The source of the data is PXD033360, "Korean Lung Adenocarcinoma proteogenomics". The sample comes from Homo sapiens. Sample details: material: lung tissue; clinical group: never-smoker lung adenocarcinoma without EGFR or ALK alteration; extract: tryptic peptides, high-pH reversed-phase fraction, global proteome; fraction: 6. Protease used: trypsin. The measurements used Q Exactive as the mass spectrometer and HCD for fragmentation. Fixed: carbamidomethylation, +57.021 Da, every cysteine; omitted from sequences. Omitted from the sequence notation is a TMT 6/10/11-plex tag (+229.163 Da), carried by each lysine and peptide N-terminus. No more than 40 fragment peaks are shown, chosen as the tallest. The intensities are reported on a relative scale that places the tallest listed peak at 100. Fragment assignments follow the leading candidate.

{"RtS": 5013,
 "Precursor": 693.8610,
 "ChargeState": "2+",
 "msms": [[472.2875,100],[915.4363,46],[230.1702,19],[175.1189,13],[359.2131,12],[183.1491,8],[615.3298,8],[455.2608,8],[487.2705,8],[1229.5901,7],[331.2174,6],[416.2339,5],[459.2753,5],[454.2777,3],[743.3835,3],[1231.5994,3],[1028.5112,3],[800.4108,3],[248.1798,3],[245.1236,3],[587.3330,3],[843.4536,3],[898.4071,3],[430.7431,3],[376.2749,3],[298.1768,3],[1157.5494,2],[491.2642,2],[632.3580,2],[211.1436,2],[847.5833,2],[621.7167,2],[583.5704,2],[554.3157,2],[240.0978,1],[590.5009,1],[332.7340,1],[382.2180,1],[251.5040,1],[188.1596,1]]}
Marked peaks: 175.1189: y1 +R | 472.2875: y4 +PLS | 1028.5112: y10 | 359.2131: b1 +E | 416.2339: b2 +G | 487.2705: b3 +A | 615.3298: b4 +Q | 743.3835: b5 +Q | 800.4108: b6 +G | 915.4363: b7 +D | 245.1236: y2-17 | 454.2777: y4-18 | 455.2608: y4-17 | 898.4071: b7-17 | 331.2174: a1 | 459.2753: a3 | 587.3330: a4 | 183.1491: internal-PL-28 | 211.1436: internal-PL | 298.1768: internal-PLS | 230.1702: tag ion
Interpretation: EGAQQGDPLSR, 99%
Calculated mass: 1385.7102 Da
Share of listed intensity explained: 86%
Bonds covered: 8 of 10
Species: Homo sapiens
Measured neutral mass: 1385.707 Da